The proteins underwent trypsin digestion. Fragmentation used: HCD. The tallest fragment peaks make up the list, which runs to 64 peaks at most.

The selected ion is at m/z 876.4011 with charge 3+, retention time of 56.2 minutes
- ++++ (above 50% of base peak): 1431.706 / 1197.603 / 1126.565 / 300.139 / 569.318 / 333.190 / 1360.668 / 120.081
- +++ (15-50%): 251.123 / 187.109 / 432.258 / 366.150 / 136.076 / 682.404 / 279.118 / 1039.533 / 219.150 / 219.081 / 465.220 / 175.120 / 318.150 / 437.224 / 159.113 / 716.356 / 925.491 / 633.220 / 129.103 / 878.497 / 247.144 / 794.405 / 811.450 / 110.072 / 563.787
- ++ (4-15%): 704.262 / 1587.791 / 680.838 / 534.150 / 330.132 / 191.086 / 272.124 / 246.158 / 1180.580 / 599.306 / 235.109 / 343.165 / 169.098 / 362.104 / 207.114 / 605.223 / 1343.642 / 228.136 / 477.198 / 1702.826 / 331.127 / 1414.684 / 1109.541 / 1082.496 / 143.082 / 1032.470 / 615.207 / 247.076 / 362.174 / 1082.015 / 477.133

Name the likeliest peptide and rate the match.
VSMFVDDMDGVAYASNNEIHVSAR (prob. 99%)

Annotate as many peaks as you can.
110.072 [imm. H] | 120.081 [imm. F] | 136.076 [imm. Y] | 159.113 [a2] | 169.098 [b2-H2O] | 175.120 [y1] | 187.109 [b2] | 191.086 [int(SM-CO)] | 207.114 [int(AY-CO)] | 219.081 [int(SM)] | 219.150 [int(FV-CO)] | 228.136 [int(GVA)] | 235.109 [int(AY)] | 246.158 [y2] | 247.076 [int(DM)] | 247.144 [int(FV)] | 251.123 [int(MF-CO)] | 272.124 [int(DGV)] | 279.118 [int(MF)] | 300.139 [b3-H2O] | 318.150 [b3] | 330.132 [int(VDD)] | 333.190 [y3] | 343.165 [int(DGVA)] | 362.104 [int(DDM)] | 362.174 [int(FVD)] | 366.150 [int(SMF)] | 432.258 [y4] | 437.224 [a4] | 465.220 [b4] | 477.133 [int(DDMD)] | 477.198 [int(FVDD)] | 563.787 [y10^2] | 569.318 [y5] | 599.306 [y11^2] | 680.838 [y12^2] | 682.404 [y6] | 716.356 [y13^2] | 794.405 [y15^2] | 811.450 [y7] | 925.491 [y8] | 1032.470 [y19^2] | 1039.533 [y9] | 1109.541 [y10-NH3] | 1126.565 [y10] | 1180.580 [y11-NH3] | 1197.603 [y11] | 1343.642 [y12-NH3] | 1360.668 [y12] | 1414.684 [y13-NH3] | 1431.706 [y13] | 1587.791 [y15] | 1702.826 [y16]

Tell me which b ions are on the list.
b2, b3 and b4.

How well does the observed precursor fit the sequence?
By calculation the m/z is 876.4003, which means an error of +0.9 ppm.

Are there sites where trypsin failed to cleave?
No missed sites.

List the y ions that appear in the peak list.
y1, y2, y3, y4, y5, y6, y7, y8, y9, y10, y11, y12, y13, y15, y16 and y19.